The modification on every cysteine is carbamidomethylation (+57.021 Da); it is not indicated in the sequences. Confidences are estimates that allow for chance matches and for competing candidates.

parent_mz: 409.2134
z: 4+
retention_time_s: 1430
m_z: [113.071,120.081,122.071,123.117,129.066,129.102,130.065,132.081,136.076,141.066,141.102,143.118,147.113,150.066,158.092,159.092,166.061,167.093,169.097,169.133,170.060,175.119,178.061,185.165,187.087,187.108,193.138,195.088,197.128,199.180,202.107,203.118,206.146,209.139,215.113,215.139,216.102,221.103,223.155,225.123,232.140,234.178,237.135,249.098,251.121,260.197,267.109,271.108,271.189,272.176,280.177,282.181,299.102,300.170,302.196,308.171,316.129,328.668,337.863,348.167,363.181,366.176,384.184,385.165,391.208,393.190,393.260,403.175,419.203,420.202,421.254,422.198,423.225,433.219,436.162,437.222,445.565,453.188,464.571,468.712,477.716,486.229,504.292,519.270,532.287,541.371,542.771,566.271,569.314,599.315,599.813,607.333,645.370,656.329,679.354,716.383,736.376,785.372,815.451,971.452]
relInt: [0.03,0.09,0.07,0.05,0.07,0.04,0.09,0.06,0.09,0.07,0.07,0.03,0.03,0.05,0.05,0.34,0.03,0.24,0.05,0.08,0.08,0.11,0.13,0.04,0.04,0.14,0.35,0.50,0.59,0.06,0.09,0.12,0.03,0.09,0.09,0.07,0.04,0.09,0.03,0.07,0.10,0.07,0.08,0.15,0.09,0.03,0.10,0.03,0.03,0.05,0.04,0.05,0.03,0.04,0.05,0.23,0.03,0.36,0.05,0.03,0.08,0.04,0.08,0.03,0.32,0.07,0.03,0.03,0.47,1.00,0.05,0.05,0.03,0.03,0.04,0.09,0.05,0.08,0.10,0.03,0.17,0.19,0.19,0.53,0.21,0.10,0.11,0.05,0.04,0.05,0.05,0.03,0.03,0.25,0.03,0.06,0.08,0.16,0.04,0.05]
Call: ELGHILWEHVGMGR [99%]
Modifications: none
Theoretical neutral mass: 1632.8195 Da
Error: +3.1 ppm
Intensity explained: 59%
Neutral mass: 1632.824 Da
Stretches of unproven order: E1-L2
Assigned peaks: 158.092 [y1-NH3]; 159.092 [immonium W]; 167.093 [internal-GH-CO]; 175.119 [y1]; 195.088 [internal-GH]; 209.139 [internal-HV-CO]; 215.113 [y2-NH3]; 215.139 [a2]; 225.123 [b2-H2O]; 232.140 [y2]; 237.135 [internal-HV]; 249.098 [internal-EH-H2O]; 267.109 [internal-EH]; 272.176 [internal-LW-CO]; 300.170 [internal-LW]; 308.171 [internal-LGH]; 316.129 [internal-WE]; 328.668 [y6(2+)]; 348.167 [internal-EHV-H2O]; 363.181 [y3]; 366.176 [internal-EHV]; 384.184 [y7-H2O(2+)]; 393.190 [y7(2+)]; 403.175 [y4-NH3]; 419.203 [b4-H2O]; 420.202 [y4]; 421.254 [internal-LGHI]; 445.565 [y11(3+)]; 453.188 [internal-WEH]; 464.571 [y12(3+)]; 477.716 [y8-NH3(2+)]; 486.229 [y8(2+)]; 519.270 [y5]; 532.287 [b5-H2O]; 542.771 [y9(2+)]; 566.271 [internal-LWEH]; 599.315 [y10(2+)]; 599.813 [y10(2+)+i]; 645.370 [b6-H2O]; 656.329 [y6]; 785.372 [y7]; 971.452 [y8]

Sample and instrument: The proteins underwent trypsin digestion. Which instrument and fragmentation? Q Exactive and HCD.